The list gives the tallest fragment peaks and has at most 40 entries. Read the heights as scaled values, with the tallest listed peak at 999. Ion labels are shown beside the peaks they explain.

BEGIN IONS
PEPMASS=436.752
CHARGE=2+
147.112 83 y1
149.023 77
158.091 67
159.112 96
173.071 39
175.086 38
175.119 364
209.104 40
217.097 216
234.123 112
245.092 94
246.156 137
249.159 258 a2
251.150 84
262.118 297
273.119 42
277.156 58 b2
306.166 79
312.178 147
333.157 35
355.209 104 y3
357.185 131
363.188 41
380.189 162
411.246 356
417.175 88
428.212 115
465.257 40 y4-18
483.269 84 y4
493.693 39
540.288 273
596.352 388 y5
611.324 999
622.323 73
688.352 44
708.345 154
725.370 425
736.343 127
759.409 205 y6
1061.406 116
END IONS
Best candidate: LYIQHAK [99%]
Monoisotopic mass: 871.4916 Da
Matched intensity: 19%
Cleavages seen: 5 of 6
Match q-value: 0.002
Protein match: Transcription factor A, mitochondrial (TFAM, Q00059)
Protein's organism: Homo sapiens
Termini: one end was not made by the enzyme
Residues the ladder does not order: H5-A6

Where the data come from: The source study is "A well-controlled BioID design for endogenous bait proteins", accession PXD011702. Sample from Homo sapiens. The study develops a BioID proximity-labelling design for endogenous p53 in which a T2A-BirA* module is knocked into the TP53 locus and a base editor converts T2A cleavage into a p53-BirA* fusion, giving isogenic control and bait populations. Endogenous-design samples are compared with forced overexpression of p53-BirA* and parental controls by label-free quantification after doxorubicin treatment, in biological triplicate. The sample: strain: HCT116; material: cells; treatment: doxorubicin and biotin; dose: doxorubicin 1 µM; biotin 50 µM; time: 24 h; medium: McCoy's 5A with dialyzed FBS; extract: streptavidin enrichment of biotinylated proteins. The peptides result from digestion with trypsin. Instrument used: Q Exactive. Note that fragments of known charge are reported as if singly charged.